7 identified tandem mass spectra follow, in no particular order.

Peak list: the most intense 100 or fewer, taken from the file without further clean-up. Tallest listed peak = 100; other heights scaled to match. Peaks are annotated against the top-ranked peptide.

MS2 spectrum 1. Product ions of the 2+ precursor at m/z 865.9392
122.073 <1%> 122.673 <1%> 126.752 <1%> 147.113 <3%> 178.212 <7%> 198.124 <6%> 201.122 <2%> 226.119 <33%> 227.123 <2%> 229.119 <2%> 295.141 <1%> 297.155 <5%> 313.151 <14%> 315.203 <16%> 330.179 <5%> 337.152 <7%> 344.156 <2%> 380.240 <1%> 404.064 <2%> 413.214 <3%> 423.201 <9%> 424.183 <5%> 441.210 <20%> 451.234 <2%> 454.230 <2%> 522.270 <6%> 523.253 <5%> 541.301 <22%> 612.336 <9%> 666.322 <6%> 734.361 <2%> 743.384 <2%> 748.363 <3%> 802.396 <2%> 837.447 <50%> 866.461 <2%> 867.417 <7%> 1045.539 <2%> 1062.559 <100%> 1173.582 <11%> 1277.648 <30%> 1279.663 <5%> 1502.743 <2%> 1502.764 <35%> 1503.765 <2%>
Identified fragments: 147.113 = y1 | 315.203 = y3 | 541.301 = y5 | 612.336 = y6 | 837.447 = y8 | 1062.559 = y10 | 1277.648 = y12 | 1502.764 = y14 | 229.119 = b2 | 454.230 = b4 | 1045.539 = y10-NH3 | 1173.582 = y11-NH3 | 523.253 = b5-H2O | 748.363 = b7-H2O | 201.122 = a2 | 198.124 = internal PQ-CO | 226.119 = internal PQ | 295.141 = internal PQS-H2O | 297.155 = internal PQA | 313.151 = internal PQS | 344.156 = internal QSQ | 441.210 = internal PQSQ | 451.234 = internal QPQP | 522.270 = internal PQPQA | 666.322 = internal PQSQPQ | 227.123 = internal PQ M+1 | 1503.765 = y14 M+1
Best match: VEPQSQPQPQAPEPAK
Reliability: secure, 99%
Formula: C75H119N21O26
Calculated mass: 1729.8635 Da
Precursor mass error: +0.2 ppm
Source protein: Rho GTPase-activating protein 44-like isoform X1 (LOC113492030, A0A7E5V9Z6)
Neutral mass: 1729.864 Da
Stretches of unproven order: V1-E2, P3-Q4, S5-Q6, P7-Q8, P9-Q10, P12-E13, P14-A15

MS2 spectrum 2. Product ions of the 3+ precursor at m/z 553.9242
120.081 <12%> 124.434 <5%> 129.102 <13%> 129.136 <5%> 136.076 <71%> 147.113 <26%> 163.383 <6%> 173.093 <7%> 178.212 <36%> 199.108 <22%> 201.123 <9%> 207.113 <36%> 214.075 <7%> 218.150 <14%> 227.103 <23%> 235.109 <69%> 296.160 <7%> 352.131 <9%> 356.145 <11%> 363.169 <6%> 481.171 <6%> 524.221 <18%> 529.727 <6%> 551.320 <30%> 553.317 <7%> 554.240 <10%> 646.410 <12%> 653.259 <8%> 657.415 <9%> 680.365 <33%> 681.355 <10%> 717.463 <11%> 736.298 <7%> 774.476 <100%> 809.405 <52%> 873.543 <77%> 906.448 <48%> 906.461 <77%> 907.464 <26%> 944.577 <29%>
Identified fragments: 147.113 = y1 | 218.150 = y2 | 551.320 = y5 | 680.365 = y6 | 809.405 = y7 | 906.461 = y8 | 173.093 = b2 | 524.221 = b5 | 653.259 = b6 | 129.102 = y1-H2O | 201.123 = y2-NH3 | 736.298 = b7-H2O | 352.131 = internal M[+15.9949]GF | 356.145 = internal PEE | 120.081 = imm(F) | 136.076 = imm(Y) | 907.464 = y8 M+1
Best match: ATM[+15.9949]GFETPEEGYLAK
Reliability: secure, 99%
Formula: C73H110N16O26S
Calculated mass: 1658.7498 Da
Precursor mass error: +0.6 ppm
Neutral mass: 1658.751 Da
Stretches of unproven order: A1-T2, M3-F5, G11-L13

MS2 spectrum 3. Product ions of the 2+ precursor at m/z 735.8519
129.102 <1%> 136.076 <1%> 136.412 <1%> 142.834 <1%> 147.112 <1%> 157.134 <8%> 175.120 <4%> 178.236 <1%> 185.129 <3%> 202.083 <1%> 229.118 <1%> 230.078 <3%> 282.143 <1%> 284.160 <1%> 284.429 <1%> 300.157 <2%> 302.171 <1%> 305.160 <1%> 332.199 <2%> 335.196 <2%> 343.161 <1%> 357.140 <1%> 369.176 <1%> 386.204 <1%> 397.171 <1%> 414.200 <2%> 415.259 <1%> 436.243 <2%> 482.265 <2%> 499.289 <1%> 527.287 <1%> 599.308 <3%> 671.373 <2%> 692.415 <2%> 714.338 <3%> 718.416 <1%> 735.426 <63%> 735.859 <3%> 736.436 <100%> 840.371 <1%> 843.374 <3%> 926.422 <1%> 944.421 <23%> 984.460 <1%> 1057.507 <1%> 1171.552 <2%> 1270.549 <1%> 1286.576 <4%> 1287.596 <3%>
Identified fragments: 147.112 = y1 | 335.196 = y3 | 436.243 = y4 | 599.308 = y5 | 714.338 = y6 | 843.374 = y7 | 944.421 = y8 | 1057.507 = y9 | 1171.552 = y10 | 1286.576 = y11 | 185.129 = b2 | 300.157 = b3 | 414.200 = b4 | 527.287 = b5 | 129.102 = y1-H2O | 926.422 = y8-H2O | 282.143 = b3-H2O | 397.171 = b4-NH3 | 157.134 = a2 | 386.204 = a4 | 499.289 = a5 | 735.859 = precursor^2+ | 202.083 = internal DN-CO | 229.118 = internal LD | 230.078 = internal DN | 343.161 = internal LDN | 136.076 = imm(Y)
Best match: ALDNITEDYTSTK
Reliability: secure, 99%
Formula: C62H99N15O26
Calculated mass: 1469.6886 Da
Precursor mass error: +0.5 ppm
Source protein: DNA mismatch repair protein Msh2 (LOC113498334, A0A7E5W1F4)
Neutral mass: 1469.689 Da
Stretches of unproven order: A1-L2, S11-T12

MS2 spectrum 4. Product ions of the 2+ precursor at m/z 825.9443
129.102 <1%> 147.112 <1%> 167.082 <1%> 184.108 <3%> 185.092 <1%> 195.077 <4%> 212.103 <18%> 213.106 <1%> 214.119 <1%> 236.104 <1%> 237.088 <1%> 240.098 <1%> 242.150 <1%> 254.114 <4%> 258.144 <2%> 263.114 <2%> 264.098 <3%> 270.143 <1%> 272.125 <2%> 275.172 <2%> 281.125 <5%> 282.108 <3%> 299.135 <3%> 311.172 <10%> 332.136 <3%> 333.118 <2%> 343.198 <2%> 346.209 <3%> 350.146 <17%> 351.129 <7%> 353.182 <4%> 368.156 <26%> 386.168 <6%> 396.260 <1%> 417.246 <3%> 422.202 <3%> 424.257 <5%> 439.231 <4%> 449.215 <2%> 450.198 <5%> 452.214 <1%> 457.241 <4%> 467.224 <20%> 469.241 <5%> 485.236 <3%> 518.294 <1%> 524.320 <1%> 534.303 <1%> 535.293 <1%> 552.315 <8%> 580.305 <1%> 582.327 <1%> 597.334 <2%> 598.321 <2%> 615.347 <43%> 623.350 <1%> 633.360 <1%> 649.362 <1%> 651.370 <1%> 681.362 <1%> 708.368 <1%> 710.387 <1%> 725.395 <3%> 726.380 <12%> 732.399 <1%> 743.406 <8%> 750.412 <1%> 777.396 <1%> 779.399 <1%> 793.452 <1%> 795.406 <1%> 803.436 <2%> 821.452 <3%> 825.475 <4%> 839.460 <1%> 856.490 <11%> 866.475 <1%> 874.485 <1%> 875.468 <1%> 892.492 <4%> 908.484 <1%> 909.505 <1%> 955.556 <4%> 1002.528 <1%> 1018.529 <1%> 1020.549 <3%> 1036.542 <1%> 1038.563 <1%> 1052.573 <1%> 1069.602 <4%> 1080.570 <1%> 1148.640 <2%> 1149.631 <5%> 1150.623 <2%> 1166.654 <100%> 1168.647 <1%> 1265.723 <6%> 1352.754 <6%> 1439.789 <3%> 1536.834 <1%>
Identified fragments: 147.112 = y1 | 275.172 = y2 | 346.209 = y3 | 417.246 = y4 | 518.294 = y5 | 615.347 = y6 | 743.406 = y7 | 856.490 = y8 | 955.556 = y9 | 1069.602 = y10 | 1166.654 = y11 | 1265.723 = y12 | 633.360 = y12^2+ | 1352.754 = y13 | 1439.789 = y14 | 1536.834 = y15 | 212.103 = b2 | 299.135 = b3 | 386.168 = b4 | 485.236 = b5 | 795.406 = b8 | 908.484 = b9 | 1036.542 = b10 | 129.102 = y1-H2O | 258.144 = y2-NH3 | 597.334 = y6-H2O | 598.321 = y6-NH3 | 725.395 = y7-H2O | 726.380 = y7-NH3 | 839.460 = y8-NH3 | 1052.573 = y10-NH3 | 1148.640 = y11-H2O | 1149.631 = y11-NH3 | 195.077 = b2-NH3 | 281.125 = b3-H2O | 282.108 = b3-NH3 | 368.156 = b4-H2O | 467.224 = b5-H2O | 777.396 = b8-H2O | 1018.529 = b10-H2O | 184.108 = a2 | 457.241 = a5 | 167.082 = internal PS-H2O | 185.092 = internal PS | 214.119 = internal NV | 242.150 = internal IQ | 254.114 = internal PSS-H2O | 270.143 = internal PTA | 272.125 = internal PSS | 311.172 = internal VPN | 424.257 = internal PNVI | 469.241 = internal PTAAQ | 552.315 = internal PNVIQ | 213.106 = b2 M+1
Best match: NPSSVPNVIQPTAAQK
Reliability: secure, 99%
Formula: C71H119N21O24
Calculated mass: 1649.8737 Da
Precursor mass error: +0.2 ppm
Source protein: Eukaryotic translation initiation factor 4E-binding protein 3 (LOC113499468, A0A7E5W5L0)
Neutral mass: 1649.874 Da
Stretches of unproven order: none

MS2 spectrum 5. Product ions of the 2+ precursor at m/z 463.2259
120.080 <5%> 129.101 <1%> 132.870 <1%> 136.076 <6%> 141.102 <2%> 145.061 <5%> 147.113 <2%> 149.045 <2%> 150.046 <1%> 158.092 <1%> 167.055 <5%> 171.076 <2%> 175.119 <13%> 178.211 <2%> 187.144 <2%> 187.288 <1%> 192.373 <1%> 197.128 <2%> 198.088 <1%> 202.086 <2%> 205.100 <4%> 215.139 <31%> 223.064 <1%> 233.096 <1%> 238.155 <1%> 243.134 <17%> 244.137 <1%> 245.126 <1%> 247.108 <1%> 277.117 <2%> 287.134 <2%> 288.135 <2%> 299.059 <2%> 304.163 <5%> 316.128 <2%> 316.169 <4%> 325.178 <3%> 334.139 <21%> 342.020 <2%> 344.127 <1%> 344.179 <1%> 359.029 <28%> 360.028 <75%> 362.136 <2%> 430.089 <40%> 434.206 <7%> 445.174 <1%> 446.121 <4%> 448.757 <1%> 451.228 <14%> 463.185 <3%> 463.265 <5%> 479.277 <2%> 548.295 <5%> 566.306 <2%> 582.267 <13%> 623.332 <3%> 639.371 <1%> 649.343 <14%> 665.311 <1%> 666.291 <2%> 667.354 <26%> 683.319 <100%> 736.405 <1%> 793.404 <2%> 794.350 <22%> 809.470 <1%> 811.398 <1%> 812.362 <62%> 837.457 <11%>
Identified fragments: 175.119 = y1 | 304.163 = y2 | 451.228 = y3 | 582.267 = y4 | 683.319 = y5 | 812.362 = y6 | 243.134 = b2 | 344.179 = b3 | 158.092 = y1-NH3 | 287.134 = y2-NH3 | 434.206 = y3-NH3 | 665.311 = y5-H2O | 666.291 = y5-NH3 | 794.350 = y6-H2O | 215.139 = a2 | 205.100 = internal TM-CO | 233.096 = internal TM | 277.117 = internal FE | 344.127 = internal ETM-H2O | 362.136 = internal ETM | 120.080 = imm(F) | 244.137 = b2 M+1
Best match: IETMFER
Reliability: secure, 99%
Formula: C40H64N10O13S
Calculated mass: 924.4375 Da
Precursor mass error: -0.3 ppm
Neutral mass: 924.437 Da
Stretches of unproven order: none

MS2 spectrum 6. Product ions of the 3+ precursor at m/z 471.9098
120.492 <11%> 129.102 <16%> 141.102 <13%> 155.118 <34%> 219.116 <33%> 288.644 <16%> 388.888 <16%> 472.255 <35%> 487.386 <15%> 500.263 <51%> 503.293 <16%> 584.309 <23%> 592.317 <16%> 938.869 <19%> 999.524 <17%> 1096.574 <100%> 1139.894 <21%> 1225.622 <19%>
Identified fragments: 999.524 = y9 | 500.263 = y9^2+ | 1096.574 = y10 | 584.309 = y11^2+ | 129.102 = y1-H2O | 219.116 = a2
Best match: M[+15.9949]VAPPESQRPASK
Reliability: probable, 90%
Formula: C59H100N18O20S
Calculated mass: 1412.7082 Da
Precursor mass error: -0.4 ppm
Neutral mass: 1412.708 Da
Stretches of unproven order: M1-V2, P5-K13

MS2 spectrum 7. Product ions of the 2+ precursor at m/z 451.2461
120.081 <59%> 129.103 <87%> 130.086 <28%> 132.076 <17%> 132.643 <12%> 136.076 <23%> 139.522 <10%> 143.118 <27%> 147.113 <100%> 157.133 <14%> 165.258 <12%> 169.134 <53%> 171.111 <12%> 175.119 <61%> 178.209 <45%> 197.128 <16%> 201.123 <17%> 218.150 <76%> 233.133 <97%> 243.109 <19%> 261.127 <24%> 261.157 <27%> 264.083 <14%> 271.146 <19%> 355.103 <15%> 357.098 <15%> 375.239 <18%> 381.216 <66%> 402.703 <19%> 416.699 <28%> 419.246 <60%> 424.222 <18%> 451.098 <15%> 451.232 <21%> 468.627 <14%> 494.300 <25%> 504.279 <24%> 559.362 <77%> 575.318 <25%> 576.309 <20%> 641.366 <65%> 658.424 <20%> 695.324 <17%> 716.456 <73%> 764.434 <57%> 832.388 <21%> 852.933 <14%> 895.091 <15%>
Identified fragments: 147.113 = y1 | 218.150 = y2 | 381.216 = y3 | 494.300 = y4 | 641.366 = y5 | 261.127 = b2 | 129.103 = y1-H2O | 130.086 = y1-NH3 | 201.123 = y2-NH3 | 197.128 = b2-CH4SO | 233.133 = a2 | 419.246 = precursor-CH4SO^2+ | 424.222 = internal FLY | 120.081 = imm(F) | 136.076 = imm(Y)
Best match: M[+15.9949]LFLYAK
Reliability: secure, 99%
Formula: C44H68N8O10S
Calculated mass: 900.4779 Da
Precursor mass error: -0.3 ppm
Neutral mass: 900.478 Da
Stretches of unproven order: M1-L2

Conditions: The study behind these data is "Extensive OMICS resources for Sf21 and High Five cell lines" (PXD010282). Organisms in this study: Spodoptera frugiperda and Trichoplusia ni. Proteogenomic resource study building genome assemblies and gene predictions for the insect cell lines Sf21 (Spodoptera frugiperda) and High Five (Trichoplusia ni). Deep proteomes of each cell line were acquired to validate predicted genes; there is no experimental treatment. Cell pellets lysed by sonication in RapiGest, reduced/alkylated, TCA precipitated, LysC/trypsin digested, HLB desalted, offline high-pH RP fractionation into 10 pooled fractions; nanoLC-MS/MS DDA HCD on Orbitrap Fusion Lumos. The peptides come from proteins digested with trypsin. Where isotope peaks gave a fragment's charge, it was converted to its singly charged m/z.